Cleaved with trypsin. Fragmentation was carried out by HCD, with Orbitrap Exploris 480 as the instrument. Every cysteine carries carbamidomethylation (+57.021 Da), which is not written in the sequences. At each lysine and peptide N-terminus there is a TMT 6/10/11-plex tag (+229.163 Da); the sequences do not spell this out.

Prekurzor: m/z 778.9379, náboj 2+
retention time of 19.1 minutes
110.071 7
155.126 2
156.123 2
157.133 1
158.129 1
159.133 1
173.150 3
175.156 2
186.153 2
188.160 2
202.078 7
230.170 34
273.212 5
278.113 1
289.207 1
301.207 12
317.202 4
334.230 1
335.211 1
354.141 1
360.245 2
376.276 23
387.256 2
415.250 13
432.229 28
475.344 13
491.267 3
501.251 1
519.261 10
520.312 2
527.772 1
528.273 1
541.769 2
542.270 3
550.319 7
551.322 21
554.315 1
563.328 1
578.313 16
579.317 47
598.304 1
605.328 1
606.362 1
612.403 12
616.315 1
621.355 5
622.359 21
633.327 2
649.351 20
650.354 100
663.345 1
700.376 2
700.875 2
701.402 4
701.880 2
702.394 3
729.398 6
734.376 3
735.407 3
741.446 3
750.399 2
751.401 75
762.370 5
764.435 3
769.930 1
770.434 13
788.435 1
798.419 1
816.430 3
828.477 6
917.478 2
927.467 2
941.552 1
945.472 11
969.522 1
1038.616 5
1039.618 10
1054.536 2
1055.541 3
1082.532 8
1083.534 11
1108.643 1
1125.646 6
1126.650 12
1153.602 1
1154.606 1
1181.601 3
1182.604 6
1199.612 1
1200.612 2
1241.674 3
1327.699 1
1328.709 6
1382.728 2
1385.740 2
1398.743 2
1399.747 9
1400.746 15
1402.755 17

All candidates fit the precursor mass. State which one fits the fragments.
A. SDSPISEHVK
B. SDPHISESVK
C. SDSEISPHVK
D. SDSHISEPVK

Choose A, SDSPISEHVK.

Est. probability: 99%
Identified fragments:
mz,ion
230.17,cleaved tag
432.23,b2
376.28,y1
475.34,y2
612.40,y3
945.47,b7
1083.53,b8 isotope
519.26,b3
1082.53,b8
110.07,imm H
1125.65,y8
828.48,y5
729.40,b5
1038.62,y7
317.20,b1
701.40,a5
491.27,a3
816.43,b6
1181.60,b9
741.45,y4
1055.54,a8 isotope
917.48,a7
1054.54,a8
927.47,b7-H2O
541.77,b8 2+
289.21,a1
1154.61,a9 isotope
354.14,internal-SEH
769.93,p-H2O 2+
788.44,a6
563.33,y8 2+
501.25,b3-H2O
616.32,b4
798.42,b6-H2O
598.30,b4-H2O
1153.60,a9
663.35,internal-PISEHV